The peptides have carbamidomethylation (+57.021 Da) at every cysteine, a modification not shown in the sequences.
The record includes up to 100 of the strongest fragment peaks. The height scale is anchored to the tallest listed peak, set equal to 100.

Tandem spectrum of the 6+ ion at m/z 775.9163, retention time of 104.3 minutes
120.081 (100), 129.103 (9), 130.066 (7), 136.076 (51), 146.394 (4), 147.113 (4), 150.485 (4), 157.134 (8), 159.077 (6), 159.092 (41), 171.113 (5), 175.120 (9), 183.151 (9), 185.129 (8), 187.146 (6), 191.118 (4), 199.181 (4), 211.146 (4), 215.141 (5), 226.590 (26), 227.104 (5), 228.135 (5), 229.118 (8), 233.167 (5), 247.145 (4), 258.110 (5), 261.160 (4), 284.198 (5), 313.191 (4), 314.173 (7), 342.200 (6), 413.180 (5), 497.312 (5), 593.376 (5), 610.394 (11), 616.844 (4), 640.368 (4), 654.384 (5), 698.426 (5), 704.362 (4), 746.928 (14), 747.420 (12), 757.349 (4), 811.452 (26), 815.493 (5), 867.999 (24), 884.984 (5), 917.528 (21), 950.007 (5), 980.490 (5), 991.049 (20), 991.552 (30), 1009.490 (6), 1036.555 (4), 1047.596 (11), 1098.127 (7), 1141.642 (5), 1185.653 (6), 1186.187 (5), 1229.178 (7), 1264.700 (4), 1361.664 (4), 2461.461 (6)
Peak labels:
y1 175.120
y9^2+ 616.844
y11^2+ 746.928
y12^2+ 811.452
y13^2+ 867.999
y14^2+ 917.528
y15^2+ 991.049
y16^2+ 1047.596
y17^2+ 1098.127
y18^2+ 1141.642
b2 171.113
b3 284.198
b6 610.394
b10 1185.653
b6-NH3 593.376
b17-NH3^2+ 980.490
AS internal 159.077
TL-CO internal 187.146
TL internal 215.141
PE internal 227.104
IN internal 228.135
VE internal 229.118
LF-CO internal 233.167
FV internal 247.145
EQ internal 258.110
LF internal 261.160
imm(F) 120.081
imm(Y) 136.076
imm(W) 159.092
y15^2+ isotope 991.552
Suggested sequence: IGIINVPEWYDAGKEQYFASSSTLFVIEFILFHYVEIRR (90%)
Modified residues: none | Chemical formula: C222H325N51O59 | Share of listed intensity explained: 69% | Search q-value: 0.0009 | Neutral mass: 4649.454 Da

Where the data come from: Taxon: Arabidopsis thaliana. Sample conditions: strain: Col-0; genotype: wild type; treatment: 15N metabolic labelling. The peptides result from digestion with trypsin. Instrument and fragmentation method: Orbitrap Exploris 240, HCD.